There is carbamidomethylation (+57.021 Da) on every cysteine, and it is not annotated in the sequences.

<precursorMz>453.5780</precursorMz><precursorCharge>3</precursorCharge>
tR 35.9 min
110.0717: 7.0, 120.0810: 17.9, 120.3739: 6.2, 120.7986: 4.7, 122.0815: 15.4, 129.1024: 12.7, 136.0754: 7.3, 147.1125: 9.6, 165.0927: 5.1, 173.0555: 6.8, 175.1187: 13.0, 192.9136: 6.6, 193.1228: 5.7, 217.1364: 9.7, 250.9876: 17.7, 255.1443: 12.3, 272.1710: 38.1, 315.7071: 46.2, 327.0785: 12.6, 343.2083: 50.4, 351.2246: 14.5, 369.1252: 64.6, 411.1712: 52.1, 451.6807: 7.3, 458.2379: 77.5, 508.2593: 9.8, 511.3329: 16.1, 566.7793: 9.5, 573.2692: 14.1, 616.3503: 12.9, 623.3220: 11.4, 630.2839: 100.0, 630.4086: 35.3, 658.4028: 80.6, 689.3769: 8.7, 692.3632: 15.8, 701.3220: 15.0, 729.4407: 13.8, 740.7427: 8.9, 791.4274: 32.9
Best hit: [Acetyl]-LVKAGFAGDDAPR [high]
PTMs: acetylation on the N-terminus
Share of listed intensity explained: 50%
Bonds covered: 8 of 12
Observed mass: 1357.712 Da
Peak identities:
110.0717: 7.0 = ?, 120.0810: 17.9 = immonium F, 120.3739: 6.2 = ?, 120.7986: 4.7 = ?, 122.0815: 15.4 = ?, 129.1024: 12.7 = ?, 136.0754: 7.3 = ?, 147.1125: 9.6 = ?, 165.0927: 5.1 = ?, 173.0555: 6.8 = internal GD, 175.1187: 13.0 = y1, 192.9136: 6.6 = ?, 193.1228: 5.7 = ?, 217.1364: 9.7 = ?, 250.9876: 17.7 = ?, 255.1443: 12.3 = y2-17, 272.1710: 38.1 = y2, 315.7071: 46.2 = ?, 327.0785: 12.6 = ?, 343.2083: 50.4 = y3, 351.2246: 14.5 = ?, 369.1252: 64.6 = ?, 411.1712: 52.1 = ?, 451.6807: 7.3 = ?, 458.2379: 77.5 = y4, 508.2593: 9.8 = ?, 511.3329: 16.1 = b5, 566.7793: 9.5 = ?, 573.2692: 14.1 = y5, 616.3503: 12.9 = ?, 623.3220: 11.4 = ?, 630.2839: 100.0 = y6, 630.4086: 35.3 = ?, 658.4028: 80.6 = b6, 689.3769: 8.7 = ?, 692.3632: 15.8 = ?, 701.3220: 15.0 = y7, 729.4407: 13.8 = b7, 740.7427: 8.9 = ?, 791.4274: 32.9 = ?

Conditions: Sampled organism(s): Homo sapiens. The spectra were recorded with HCD fragmentation.